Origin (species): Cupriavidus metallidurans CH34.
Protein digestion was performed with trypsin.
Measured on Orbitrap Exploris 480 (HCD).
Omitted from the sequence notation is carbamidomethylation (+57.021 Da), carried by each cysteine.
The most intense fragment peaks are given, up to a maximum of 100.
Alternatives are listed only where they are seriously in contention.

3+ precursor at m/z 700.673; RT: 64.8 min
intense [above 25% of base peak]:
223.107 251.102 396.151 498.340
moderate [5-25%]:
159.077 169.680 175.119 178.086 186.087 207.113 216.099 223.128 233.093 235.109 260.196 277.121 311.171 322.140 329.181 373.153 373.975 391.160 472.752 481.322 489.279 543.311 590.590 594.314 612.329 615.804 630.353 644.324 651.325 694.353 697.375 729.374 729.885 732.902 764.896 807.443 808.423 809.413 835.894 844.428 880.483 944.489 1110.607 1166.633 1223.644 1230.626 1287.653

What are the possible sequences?
YSYASAGIGGTQHLSAEM[Oxidation]LK
Estimated confidence: near certain
Not ruled out: nothing close

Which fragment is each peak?
internal-SAG = 216.10, a2 = 223.11, b2-H2O = 233.09, b2 = 251.10, y2 = 260.20, internal-SYA = 322.14, internal-SAGI = 329.18, b3-H2O = 396.15, y8++ = 472.75, y12-CH4SO++ = 612.33, y11++ = 615.80, y6-CH4SO = 630.35, y12++ = 644.32, y6 = 694.35, y14-CH4SO++ = 697.38, y14++ = 729.37, y15-CH4SO++ = 732.90, y15++ = 764.90, y7 = 807.44, y16++ = 808.42, y8 = 944.49, y12-CH4SO = 1223.64, y11 = 1230.63, y12 = 1287.65